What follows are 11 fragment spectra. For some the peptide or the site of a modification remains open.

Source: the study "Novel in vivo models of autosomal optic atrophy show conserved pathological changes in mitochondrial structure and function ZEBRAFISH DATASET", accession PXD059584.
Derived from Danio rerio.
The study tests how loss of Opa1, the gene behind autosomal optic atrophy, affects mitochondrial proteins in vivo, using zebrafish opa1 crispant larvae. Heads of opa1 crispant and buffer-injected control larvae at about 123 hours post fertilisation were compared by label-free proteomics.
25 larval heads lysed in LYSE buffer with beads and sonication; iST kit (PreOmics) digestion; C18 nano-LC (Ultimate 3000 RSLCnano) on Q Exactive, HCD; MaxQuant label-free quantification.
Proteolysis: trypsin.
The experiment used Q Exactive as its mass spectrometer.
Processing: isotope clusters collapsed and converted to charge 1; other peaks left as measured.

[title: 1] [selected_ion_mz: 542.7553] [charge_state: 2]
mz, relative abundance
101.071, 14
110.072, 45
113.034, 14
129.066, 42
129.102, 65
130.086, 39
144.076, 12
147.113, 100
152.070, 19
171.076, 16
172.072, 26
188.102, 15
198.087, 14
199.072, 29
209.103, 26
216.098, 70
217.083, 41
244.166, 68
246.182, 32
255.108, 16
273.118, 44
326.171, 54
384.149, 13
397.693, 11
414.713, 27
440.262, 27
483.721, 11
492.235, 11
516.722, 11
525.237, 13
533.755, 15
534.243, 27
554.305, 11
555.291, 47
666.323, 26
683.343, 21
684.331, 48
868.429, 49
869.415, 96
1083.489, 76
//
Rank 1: TNGQEN(deam)GHVK - secure
Ion assignments: 147.113: y1 | 246.182: y2 | 440.262: y4 | 555.291: y5 | 684.331: y6 | 869.415: y8 | 492.235: y9^2 | 216.098: b2 | 273.118: b3 | 129.102: y1-H2O | 130.086: y1-NH3 | 666.323: y6-H2O | 397.693: y7-H2O^2 | 483.721: y9-NH3^2 | 198.087: b2-H2O | 199.072: b2-NH3 | 255.108: b3-H2O | 384.149: b4-NH3 | 188.102: a2 | 533.755: precursor-H2O^2 | 534.243: precursor-NH3^2 | 144.076: internal NG-CO | 172.072: internal NG | 101.071: immonium Q | 110.072: immonium H

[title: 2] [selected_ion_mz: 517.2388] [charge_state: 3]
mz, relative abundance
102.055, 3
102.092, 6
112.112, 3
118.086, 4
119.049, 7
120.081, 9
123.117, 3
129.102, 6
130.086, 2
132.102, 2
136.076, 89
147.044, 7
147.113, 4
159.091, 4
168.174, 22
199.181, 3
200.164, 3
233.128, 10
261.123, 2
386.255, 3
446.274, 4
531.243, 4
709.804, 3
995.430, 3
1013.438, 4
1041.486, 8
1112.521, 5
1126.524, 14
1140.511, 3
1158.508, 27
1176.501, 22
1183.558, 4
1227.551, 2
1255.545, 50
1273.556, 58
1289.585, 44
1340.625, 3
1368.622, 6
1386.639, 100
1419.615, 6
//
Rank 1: no peptide assigned

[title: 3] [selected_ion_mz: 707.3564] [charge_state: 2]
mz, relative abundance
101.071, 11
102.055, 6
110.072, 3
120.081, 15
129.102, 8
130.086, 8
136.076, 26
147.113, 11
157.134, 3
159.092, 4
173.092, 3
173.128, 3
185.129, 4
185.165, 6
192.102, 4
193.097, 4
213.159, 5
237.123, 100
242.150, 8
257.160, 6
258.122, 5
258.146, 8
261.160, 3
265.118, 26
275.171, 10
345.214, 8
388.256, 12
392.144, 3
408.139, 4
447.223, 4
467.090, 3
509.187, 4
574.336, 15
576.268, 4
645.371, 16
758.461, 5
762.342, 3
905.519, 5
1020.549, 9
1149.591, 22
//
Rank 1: TYEDFLAWIQK - secure
Ion assignments: 147.113: y1 | 275.171: y2 | 388.256: y3 | 574.336: y4 | 645.371: y5 | 758.461: y6 | 905.519: y7 | 1020.549: y8 | 1149.591: y9 | 265.118: b2 | 509.187: b4 | 129.102: y1-H2O | 130.086: y1-NH3 | 257.160: y2-H2O | 258.146: y2-NH3 | 237.123: a2 | 157.134: internal LA-CO | 185.129: internal LA | 242.150: internal IQ | 258.122: internal AW | 261.160: internal FL | 392.144: internal EDF | 408.139: internal YED | 447.223: internal DFLA | 101.071: immonium Q | 102.055: immonium E | 120.081: immonium F | 136.076: immonium Y | 159.092: immonium W

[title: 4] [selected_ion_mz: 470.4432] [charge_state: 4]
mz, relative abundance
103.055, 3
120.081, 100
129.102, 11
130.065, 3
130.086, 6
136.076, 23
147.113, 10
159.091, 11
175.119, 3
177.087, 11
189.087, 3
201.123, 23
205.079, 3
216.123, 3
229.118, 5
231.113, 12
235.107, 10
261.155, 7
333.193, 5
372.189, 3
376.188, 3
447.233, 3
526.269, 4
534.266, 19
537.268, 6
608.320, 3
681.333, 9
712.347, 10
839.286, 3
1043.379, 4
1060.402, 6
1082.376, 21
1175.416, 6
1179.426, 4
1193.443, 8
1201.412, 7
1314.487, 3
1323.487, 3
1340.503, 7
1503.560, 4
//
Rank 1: IDFYFDENPYFENK with a calcium ion in place of two protons (+37.947 Da) (unlocalised) - probable
Ion assignments: 147.113: y1 | 261.155: y2 | 537.268: y4 | 1193.443: y9 | 1340.503: y10 | 1503.560: y11 | 229.118: b2 | 376.188: b3 | 839.286: b6 | 1082.376: b8 | 1179.426: b9 | 129.102: y1-H2O | 130.086: y1-NH3 | 372.189: y3-H2O | 1175.416: y9-H2O | 1323.487: y10-NH3 | 201.123: a2 | 120.081: immonium F | 136.076: immonium Y

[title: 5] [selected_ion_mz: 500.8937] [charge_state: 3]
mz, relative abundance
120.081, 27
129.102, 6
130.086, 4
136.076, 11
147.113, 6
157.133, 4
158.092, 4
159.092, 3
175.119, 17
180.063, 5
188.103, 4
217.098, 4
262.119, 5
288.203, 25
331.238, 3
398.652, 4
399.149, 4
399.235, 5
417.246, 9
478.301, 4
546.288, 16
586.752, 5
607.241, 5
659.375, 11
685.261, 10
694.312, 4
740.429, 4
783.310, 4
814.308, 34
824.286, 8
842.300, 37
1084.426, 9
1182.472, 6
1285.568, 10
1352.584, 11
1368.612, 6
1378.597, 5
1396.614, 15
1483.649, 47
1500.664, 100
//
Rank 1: NTLMQSEIEELR with a calcium ion in place of two protons (+37.947 Da); the site is not settled - probable
Ion assignments: 175.119: y1 | 288.203: y2 | 417.246: y3 | 546.288: y4 | 659.375: y5 | 586.752: y9^2 | 1285.568: y10 | 842.300: b7 | 1084.426: b9 | 158.092: y1-NH3 | 399.235: y3-H2O | 1368.612: y11-H2O | 824.286: b7-H2O | 188.103: a2 | 814.308: a7 | 1500.664: precursor

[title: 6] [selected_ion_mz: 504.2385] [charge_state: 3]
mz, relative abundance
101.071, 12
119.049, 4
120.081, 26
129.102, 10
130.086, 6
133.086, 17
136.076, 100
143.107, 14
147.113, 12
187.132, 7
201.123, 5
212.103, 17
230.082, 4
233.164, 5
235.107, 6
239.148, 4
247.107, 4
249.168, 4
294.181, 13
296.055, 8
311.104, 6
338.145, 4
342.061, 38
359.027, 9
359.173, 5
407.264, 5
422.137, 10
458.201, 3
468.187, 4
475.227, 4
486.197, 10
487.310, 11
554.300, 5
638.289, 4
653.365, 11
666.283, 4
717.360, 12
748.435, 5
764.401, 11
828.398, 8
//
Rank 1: PNFSGYQYM(ox)LFK - secure
Ion assignments: 147.113: y1 | 294.181: y2 | 407.264: y3 | 554.300: y4 | 717.360: y5 | 212.103: b2 | 359.173: b3 | 666.283: b6 | 129.102: y1-H2O | 130.086: y1-NH3 | 653.365: y5-CH4SO | 828.398: y6-NH3 | 486.197: b5-NH3 | 638.289: a6 | 235.107: internal FS | 311.104: internal YM(ox) | 101.071: immonium Q | 120.081: immonium F | 136.076: immonium Y

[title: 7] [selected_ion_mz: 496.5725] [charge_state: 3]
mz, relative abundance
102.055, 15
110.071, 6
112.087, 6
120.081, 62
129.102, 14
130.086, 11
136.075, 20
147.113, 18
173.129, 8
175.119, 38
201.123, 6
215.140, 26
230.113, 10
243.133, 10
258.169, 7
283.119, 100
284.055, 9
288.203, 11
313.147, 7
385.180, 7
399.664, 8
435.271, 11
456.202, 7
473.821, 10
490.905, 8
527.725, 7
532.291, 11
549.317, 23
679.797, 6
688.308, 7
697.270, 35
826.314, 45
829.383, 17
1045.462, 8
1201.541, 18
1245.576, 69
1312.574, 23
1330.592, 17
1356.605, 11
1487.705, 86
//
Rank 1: LESLTDEINFLR, carrying a calcium ion in place of two protons (+37.947 Da) at an undetermined site - probable
Ion assignments: 175.119: y1 | 288.203: y2 | 435.271: y3 | 549.317: y4 | 829.383: y6 | 1045.462: y8 | 1245.576: y10 | 243.133: b2 | 826.314: b7 | 532.291: y4-NH3 | 1356.605: y11-H2O | 215.140: a2 | 1487.705: precursor | 173.129: internal SL-CO | 201.123: internal SL | 102.055: immonium E | 112.087: immonium R-NH3 | 120.081: immonium F

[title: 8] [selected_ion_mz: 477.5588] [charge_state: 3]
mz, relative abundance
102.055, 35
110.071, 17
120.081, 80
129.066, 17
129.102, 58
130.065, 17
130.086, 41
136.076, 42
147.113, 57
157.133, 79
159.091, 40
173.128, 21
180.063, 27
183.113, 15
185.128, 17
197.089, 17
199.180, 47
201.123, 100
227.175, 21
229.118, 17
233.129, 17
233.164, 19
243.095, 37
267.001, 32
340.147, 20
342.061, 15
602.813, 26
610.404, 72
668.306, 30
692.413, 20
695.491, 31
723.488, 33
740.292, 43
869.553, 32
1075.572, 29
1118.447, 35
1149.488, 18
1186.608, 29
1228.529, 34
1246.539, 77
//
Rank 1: ALPYAADLTGSWK + a calcium ion in place of two protons (+37.947 Da) (site open) - uncertain
Ion assignments: 147.113: y1 | 1149.488: y10 | 1246.539: y11 | 185.128: b2 | 740.292: b7 | 129.102: y1-H2O | 130.086: y1-NH3 | 1228.529: y11-H2O | 157.133: a2 | 136.076: immonium Y | 159.091: immonium W

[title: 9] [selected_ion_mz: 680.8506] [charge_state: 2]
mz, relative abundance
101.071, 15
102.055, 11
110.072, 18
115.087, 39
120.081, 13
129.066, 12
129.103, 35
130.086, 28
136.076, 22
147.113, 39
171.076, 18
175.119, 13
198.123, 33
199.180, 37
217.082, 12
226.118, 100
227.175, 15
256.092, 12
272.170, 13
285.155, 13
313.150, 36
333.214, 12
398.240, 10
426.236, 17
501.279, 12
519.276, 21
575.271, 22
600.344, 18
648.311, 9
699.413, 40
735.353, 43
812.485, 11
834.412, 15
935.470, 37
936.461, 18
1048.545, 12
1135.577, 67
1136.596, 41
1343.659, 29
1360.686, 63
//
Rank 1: PQSLTVSEGESVK - secure
Ion assignments: 147.113: y1 | 333.214: y3 | 519.276: y5 | 648.311: y6 | 735.353: y7 | 834.412: y8 | 935.470: y9 | 1048.545: y10 | 1135.577: y11 | 226.118: b2 | 313.150: b3 | 426.236: b4 | 129.103: y1-H2O | 130.086: y1-NH3 | 198.123: a2 | 285.155: a3 | 398.240: a4 | 1360.686: precursor | 217.082: internal SE | 101.071: immonium Q | 102.055: immonium E

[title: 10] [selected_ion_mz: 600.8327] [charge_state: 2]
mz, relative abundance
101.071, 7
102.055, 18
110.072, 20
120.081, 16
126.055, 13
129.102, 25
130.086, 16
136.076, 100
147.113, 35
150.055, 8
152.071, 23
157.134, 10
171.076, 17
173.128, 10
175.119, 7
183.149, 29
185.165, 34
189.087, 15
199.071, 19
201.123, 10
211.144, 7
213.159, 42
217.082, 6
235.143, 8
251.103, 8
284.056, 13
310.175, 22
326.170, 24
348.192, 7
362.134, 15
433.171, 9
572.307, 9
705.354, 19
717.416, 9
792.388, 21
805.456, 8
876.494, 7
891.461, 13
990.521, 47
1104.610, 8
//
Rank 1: PLDASTIVASAR - favoured
Ion assignments: 175.119: y1 | 990.521: y10 | 211.144: b2 | 326.170: b3 | 183.149: a2

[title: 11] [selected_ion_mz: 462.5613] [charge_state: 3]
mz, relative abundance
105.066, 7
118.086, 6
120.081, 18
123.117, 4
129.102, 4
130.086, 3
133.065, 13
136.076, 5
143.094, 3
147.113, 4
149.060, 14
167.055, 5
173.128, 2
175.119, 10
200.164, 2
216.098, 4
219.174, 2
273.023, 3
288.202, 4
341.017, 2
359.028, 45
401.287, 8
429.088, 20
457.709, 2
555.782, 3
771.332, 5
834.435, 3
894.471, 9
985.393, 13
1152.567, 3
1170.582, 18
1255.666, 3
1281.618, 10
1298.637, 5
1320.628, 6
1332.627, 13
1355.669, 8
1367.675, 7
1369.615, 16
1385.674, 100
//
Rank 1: SQFEGIVADLIR and a calcium ion in place of two protons (+37.947 Da), position not fixed by the fragments - uncertain
Ion assignments: 175.119: y1 | 288.202: y2 | 401.287: y3 | 1170.582: y10 | 1298.637: y11 | 216.098: b2 | 985.393: b9 | 1152.567: y10-H2O | 1281.618: y11-NH3 | 1385.674: precursor | 120.081: immonium F